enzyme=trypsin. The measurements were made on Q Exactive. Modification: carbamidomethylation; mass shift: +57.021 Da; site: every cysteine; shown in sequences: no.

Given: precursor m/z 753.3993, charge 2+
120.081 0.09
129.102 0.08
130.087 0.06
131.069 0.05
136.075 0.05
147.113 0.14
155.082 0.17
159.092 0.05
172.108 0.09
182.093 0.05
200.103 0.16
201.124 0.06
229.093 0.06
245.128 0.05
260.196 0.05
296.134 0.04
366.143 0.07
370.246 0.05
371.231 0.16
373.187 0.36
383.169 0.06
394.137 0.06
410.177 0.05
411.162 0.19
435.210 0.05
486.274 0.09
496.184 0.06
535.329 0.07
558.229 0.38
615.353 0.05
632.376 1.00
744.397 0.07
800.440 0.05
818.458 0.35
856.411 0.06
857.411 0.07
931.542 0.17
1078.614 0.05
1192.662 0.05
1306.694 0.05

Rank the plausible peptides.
{"QANNFLWPFQLK": "99%"}

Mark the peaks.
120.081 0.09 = immonium F
129.102 0.08 = y1-H2O
130.087 0.06 = y1-NH3
131.069 0.05 = unassigned
136.075 0.05 = unassigned
147.113 0.14 = y1
155.082 0.17 = unassigned
159.092 0.05 = immonium W
172.108 0.09 = a2
182.093 0.05 = b2-H2O
200.103 0.16 = b2
201.124 0.06 = unassigned
229.093 0.06 = internal NN
245.128 0.05 = internal PF
260.196 0.05 = y2
296.134 0.04 = b3-H2O
366.143 0.07 = unassigned
370.246 0.05 = y3-H2O
371.231 0.16 = y3-NH3
373.187 0.36 = internal PFQ
383.169 0.06 = unassigned
394.137 0.06 = unassigned
410.177 0.05 = b4-H2O
411.162 0.19 = b4-NH3
435.210 0.05 = unassigned
486.274 0.09 = internal PFQL
496.184 0.06 = unassigned
535.329 0.07 = y4
558.229 0.38 = b5-NH3
615.353 0.05 = y5-NH3
632.376 1.00 = y5
744.397 0.07 = precursor-H2O^2
800.440 0.05 = unassigned
818.458 0.35 = y6
856.411 0.06 = b7-H2O
857.411 0.07 = b7-H2O 13C
931.542 0.17 = y7
1078.614 0.05 = y8
1192.662 0.05 = y9
1306.694 0.05 = y10

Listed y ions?
y1, y2, y4, y5, y6, y7, y8, y9 and y10.

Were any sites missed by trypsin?
Zero missed sites.

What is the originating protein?
PRONE domain-containing protein (A0A3Q7JCN9), residues 683 to 694 (shared; other genes: 1).